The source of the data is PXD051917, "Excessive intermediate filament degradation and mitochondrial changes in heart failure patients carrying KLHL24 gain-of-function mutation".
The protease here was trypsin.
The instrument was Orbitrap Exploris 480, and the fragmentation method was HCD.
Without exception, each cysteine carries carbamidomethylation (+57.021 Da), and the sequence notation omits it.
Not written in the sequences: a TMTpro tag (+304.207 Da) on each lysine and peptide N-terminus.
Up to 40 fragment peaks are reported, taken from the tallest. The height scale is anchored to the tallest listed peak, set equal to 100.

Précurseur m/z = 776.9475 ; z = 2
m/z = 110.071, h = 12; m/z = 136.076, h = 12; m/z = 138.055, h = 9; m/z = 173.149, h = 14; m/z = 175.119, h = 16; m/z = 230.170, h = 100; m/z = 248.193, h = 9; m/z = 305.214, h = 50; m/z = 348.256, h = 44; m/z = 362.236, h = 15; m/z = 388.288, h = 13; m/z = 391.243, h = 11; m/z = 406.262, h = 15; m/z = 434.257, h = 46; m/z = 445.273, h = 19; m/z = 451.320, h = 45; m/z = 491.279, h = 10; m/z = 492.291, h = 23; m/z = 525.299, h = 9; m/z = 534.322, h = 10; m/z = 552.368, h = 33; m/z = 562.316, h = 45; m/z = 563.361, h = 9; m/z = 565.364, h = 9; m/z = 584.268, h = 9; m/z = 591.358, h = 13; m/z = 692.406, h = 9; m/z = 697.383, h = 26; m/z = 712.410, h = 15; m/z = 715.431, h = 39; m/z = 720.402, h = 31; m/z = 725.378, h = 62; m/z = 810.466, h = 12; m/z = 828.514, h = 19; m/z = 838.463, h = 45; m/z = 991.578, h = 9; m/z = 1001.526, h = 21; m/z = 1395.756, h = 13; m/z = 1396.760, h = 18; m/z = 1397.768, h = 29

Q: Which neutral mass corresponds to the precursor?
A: The m/z less the proton mass (1.00728), all multiplied by 2, is 1551.880 Da.

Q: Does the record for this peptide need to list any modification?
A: No modifications to list.

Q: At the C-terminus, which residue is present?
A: The residue is lysine (K).

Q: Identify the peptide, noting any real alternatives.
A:
  EQYLYTK	99%

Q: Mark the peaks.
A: b(3) (725.38), intact tag (305.21), b(1) (434.26), b(4) (838.46), y(1) (451.32), b(2) (562.32), y(3) (715.43), y(2) (552.37), a(3) (697.38), b(5) (1001.53), y(4) (828.51), a(1) (406.26), a(4) (810.47), imm(Y) (136.08), a(2) (534.32), y(5) (991.58)

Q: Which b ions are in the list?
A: b1, b2, b3, b4 and b5.